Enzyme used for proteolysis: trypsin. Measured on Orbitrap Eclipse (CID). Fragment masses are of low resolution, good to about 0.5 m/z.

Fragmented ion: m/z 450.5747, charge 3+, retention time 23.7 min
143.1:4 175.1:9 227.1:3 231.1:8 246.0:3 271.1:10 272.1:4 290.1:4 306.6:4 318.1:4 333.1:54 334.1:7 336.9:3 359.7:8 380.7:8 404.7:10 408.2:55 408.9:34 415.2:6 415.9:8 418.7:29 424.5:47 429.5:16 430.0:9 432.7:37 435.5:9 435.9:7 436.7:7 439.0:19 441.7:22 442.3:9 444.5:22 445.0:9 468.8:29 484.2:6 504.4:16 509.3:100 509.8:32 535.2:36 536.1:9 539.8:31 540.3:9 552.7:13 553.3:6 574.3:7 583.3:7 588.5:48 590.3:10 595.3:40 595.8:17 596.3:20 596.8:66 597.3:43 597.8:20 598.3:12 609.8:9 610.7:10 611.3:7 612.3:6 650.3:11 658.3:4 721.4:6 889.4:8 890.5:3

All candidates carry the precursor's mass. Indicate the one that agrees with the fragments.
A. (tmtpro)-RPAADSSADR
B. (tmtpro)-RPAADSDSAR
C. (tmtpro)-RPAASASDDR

B, that is, (tmtpro)-RPAADSDSAR.

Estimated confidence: almost certain, 99%
Peak identities: [(509.3, "b7++"), (408.2, "b5++"), (333.1, "y3"), (588.5, "b9++"), (535.2, "y5"), (552.7, "b8++"), (650.3, "y6"), (540.3, "b2-H2O"), (175.1, "y1"), (536.1, "y5 iso1"), (231.1, "b1++"), (889.4, "y9"), (721.4, "y7"), (890.5, "y9 iso1"), (246.0, "y2")]